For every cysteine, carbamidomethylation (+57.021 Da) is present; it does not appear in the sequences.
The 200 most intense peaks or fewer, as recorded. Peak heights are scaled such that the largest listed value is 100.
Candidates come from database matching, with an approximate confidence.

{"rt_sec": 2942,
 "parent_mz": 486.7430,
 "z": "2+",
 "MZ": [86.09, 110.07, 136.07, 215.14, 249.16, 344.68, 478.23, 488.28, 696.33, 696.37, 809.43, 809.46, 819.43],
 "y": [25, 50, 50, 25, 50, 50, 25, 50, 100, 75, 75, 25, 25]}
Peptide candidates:
1. YLNSSNFK: 0.90
Formula: C44H65N11O14; Calculated monoisotopic mass: 971.4712 Da; Error: +0.2 ppm; Matched intensity: 40%; Bonds covered: 3 of 7; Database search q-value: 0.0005; Stretches of unproven order: N3-S4, S5-K8
Peak annotations: 249.16 (a2) | 478.23 (b4) | 696.33 (y6) | 809.43 (y7)

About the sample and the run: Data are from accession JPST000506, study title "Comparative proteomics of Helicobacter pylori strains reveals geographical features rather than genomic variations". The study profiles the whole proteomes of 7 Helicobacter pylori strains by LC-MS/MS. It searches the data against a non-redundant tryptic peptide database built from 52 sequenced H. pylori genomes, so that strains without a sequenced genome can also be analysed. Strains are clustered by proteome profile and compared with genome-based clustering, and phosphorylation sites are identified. Sample details: organism: Helicobacter pylori. Protein digestion was performed with trypsin.